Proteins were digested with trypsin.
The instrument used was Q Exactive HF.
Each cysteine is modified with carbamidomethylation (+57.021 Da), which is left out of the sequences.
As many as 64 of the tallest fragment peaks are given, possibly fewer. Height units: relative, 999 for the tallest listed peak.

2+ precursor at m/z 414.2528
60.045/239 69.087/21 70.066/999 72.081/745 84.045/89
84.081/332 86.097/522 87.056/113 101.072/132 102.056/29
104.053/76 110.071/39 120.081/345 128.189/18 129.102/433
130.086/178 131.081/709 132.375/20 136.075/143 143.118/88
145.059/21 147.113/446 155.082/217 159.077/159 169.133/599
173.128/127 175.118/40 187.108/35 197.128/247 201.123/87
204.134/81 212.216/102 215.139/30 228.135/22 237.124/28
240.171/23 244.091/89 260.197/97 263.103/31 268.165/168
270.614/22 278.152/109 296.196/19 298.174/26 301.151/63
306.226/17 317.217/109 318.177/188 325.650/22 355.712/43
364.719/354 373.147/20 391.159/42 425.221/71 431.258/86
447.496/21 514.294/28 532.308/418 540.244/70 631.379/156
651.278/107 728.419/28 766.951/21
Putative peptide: VPVTINGK
Confidence: 0.99
Other contenders: nothing close
Chemical formula: C37H66N10O11
Precursor error: -0.2 ppm
Explained intensity: 64%
Cleavages seen: 7 of 7
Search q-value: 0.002
Measured neutral mass: 826.491 Da
Interpreted peaks:
70.066  immonium P
72.081  immonium V
84.081  immonium K-17
86.097  immonium L/I
87.056  immonium N
129.102  y1-18
130.086  y1-17
147.113  y1
169.133  a2
173.128  int VT-28
187.108  y2-17
197.128  b2
201.123  int VT
204.134  y2
215.139  int TI
228.135  int IN
296.196  b3
298.174  int PVT
301.151  y3-17
318.177  y3
355.712  y7-18^2
364.719  y7^2
431.258  y4
514.294  y5-18
532.308  y5
631.379  y6